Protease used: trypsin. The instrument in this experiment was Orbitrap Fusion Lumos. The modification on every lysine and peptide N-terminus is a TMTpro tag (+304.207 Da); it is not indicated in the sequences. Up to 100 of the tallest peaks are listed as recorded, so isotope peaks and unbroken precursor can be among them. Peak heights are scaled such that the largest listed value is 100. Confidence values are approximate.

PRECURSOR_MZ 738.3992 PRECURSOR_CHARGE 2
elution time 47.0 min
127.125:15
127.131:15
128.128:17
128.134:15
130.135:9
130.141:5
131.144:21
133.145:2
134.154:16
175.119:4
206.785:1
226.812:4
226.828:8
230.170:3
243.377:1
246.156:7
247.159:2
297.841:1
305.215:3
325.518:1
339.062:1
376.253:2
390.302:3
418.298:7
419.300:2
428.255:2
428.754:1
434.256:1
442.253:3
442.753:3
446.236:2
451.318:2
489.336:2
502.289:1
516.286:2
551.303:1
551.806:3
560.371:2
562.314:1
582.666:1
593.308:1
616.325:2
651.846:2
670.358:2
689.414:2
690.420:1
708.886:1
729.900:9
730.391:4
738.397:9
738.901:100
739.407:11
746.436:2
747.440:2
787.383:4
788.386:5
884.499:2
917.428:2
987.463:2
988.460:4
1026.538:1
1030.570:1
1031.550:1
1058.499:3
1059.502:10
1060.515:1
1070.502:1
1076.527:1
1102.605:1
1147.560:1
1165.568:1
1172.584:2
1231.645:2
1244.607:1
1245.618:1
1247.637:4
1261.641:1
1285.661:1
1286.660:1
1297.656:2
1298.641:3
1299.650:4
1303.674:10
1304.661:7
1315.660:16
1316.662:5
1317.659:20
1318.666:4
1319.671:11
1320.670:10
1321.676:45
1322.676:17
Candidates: {"LAAEGHFAEAR": "confident, 99%"}
Mods: only the fixed ones
Intensity explained: 34%
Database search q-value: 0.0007
Precursor neutral mass: 1474.784 Da
Stretches of unproven order: none
Peaks accounted for:
* 131.14 = tag reporter
* 128.13 = tag reporter
* 134.15 = tag reporter
* 127.13 = tag reporter
* 128.13 = tag reporter
* 127.13 = tag reporter
* 130.14 = tag reporter
* 738.40 = precursor^2
* 246.16 = y2
* 418.30 = b1
* 130.14 = tag reporter
* 788.39 = y7 isotope
* 175.12 = y1
* 787.38 = y7
* 390.30 = a1
* 1058.50 = y10
* 442.25 = b6^2
* 305.22 = intact tag
* 442.75 = b6^2 isotope
* 746.44 = b5
* 133.15 = tag reporter
* 689.41 = b4
* 560.37 = b3
* 489.34 = b2
* 419.30 = b1 isotope
* 987.46 = y9
* 247.16 = y2 isotope
* 747.44 = b5 isotope
* 446.24 = y4
* 690.42 = b4 isotope
* 1030.57 = b7
* 551.30 = b8^2
* 593.31 = y5